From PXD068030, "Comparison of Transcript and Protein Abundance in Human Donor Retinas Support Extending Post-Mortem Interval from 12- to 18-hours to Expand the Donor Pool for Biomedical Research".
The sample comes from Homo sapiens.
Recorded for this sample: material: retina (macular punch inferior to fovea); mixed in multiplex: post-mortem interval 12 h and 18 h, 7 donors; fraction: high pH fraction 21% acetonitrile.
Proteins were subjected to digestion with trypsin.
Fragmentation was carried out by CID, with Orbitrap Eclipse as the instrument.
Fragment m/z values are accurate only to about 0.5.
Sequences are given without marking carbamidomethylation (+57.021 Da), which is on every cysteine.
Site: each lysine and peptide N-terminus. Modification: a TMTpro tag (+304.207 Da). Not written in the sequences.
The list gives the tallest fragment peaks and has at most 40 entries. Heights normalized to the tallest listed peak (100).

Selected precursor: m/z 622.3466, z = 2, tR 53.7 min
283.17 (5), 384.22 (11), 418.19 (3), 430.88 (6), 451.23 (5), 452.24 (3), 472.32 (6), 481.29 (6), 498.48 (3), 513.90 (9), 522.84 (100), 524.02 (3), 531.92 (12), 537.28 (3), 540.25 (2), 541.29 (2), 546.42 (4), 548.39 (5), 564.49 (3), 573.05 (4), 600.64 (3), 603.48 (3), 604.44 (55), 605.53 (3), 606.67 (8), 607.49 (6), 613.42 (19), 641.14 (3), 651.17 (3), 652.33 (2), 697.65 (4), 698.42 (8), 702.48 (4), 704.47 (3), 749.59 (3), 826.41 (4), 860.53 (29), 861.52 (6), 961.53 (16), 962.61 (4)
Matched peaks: 283.17: y2+; 384.22: y3+; 540.25: y5+; 698.42: y7+; 826.41: y8+; 418.19: b1+; 546.42: b2+; 603.48: b3+; 704.47: b4+; 860.53: b6+; 961.53: b7+; 613.42: prec-H2O++; 861.52: b6+ 13C; 962.61: b7+ 13C
Potential peptides:
  LQGTGVTTY (very high, 99%)
Modified residues: only the fixed ones | Elemental formula: C49[13C]7H91N11[15N]2O18 | Calculated monoisotopic mass: 1242.6781 Da | Precursor mass error: +0.5 ppm | Share of listed intensity explained: 31% | Source protein: Retinol dehydrogenase 12 (RDH12, Q96NR8) | Residues: 218-226